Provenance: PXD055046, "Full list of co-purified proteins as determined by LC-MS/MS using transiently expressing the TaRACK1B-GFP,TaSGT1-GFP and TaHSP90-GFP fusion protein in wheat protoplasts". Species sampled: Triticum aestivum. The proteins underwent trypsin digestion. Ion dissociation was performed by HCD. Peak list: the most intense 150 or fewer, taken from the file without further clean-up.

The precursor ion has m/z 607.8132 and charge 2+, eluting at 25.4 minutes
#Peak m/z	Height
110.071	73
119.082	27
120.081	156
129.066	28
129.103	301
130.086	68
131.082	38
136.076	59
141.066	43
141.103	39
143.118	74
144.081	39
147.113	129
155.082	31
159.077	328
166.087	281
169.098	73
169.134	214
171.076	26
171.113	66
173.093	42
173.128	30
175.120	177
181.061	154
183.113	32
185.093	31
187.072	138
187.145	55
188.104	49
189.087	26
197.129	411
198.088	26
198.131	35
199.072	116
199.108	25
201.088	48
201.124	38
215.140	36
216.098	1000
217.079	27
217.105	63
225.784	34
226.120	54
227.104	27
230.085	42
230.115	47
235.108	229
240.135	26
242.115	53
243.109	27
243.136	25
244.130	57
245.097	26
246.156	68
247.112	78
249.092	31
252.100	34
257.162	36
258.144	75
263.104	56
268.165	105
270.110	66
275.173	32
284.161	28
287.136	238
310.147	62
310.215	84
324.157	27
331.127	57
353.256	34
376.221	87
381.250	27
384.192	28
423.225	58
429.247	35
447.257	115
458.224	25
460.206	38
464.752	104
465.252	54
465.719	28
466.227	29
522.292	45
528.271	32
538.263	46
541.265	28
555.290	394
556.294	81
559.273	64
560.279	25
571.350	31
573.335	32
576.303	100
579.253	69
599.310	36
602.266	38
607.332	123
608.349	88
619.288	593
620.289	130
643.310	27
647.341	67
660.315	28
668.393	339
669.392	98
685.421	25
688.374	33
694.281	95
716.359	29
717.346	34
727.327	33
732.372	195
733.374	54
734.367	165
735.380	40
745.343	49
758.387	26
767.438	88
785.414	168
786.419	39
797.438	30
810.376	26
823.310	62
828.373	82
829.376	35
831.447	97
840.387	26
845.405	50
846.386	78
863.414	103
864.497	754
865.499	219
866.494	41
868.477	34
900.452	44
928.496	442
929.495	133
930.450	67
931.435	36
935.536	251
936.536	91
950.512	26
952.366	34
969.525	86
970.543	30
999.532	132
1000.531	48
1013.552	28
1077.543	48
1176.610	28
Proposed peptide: SQAPVIPM[Oxidation]EAR
Confidence in the match: 0.99
Lower-ranked matches: none
PTMs: oxidation on M8
Formula: C51H87N15O17S
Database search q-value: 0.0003
Order taken from the database: S1-Q2, P7-E9
Explained peaks: 175.120 = y1, 188.104 = a2, 198.088 = b2-H2O, 199.072 = b2-NH3, 216.098 = b2, 246.156 = y2, 268.165 = int(APV), 270.110 = b3-NH3, 287.136 = b3, 310.147 = y5++, 310.215 = int(PVI), 381.250 = int(APVI), 384.192 = b4, 464.752 = y8++, 465.252 = y8++ M+1, 466.227 = b5-NH3, 555.290 = y10-H2O++, 602.266 = y5-NH3, 619.288 = y5, 620.289 = y5 M+1, 732.372 = y6, 733.374 = y6 M+1, 767.438 = y7-CH4SO, 831.447 = y7, 864.497 = y8-CH4SO, 865.499 = y8-CH4SO M+1, 928.496 = y8, 929.495 = y8 M+1, 935.536 = y9-CH4SO, 936.536 = y9-CH4SO M+1, 999.532 = y9, 1000.531 = y9 M+1